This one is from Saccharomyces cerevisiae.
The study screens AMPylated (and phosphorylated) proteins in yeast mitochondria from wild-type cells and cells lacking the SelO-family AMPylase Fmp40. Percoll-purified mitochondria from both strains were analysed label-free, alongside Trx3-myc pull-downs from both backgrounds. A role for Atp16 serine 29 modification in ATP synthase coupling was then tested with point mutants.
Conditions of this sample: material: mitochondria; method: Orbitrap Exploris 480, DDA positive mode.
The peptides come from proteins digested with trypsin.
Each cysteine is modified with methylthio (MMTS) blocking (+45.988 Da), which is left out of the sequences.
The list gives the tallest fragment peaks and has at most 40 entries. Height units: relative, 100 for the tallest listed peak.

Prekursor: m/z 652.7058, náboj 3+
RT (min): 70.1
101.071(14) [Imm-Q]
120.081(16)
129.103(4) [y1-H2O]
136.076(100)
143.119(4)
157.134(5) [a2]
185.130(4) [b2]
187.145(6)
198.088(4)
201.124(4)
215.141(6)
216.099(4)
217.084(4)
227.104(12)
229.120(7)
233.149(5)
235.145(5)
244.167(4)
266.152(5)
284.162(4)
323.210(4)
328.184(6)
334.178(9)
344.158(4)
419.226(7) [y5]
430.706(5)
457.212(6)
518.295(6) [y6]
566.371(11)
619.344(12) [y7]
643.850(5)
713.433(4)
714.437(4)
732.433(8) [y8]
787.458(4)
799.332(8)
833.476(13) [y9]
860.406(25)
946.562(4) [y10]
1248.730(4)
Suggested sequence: IATLSPEIGQLTLTVGSAGK, 90%
PTMs: none
Chemical formula: C86H150N22O29
Bond coverage: 7 of 19
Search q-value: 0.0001
From protein: Probable kynurenine--oxoglutarate transaminase BNA3 (BNA3, P47039)
Species: Saccharomyces cerevisiae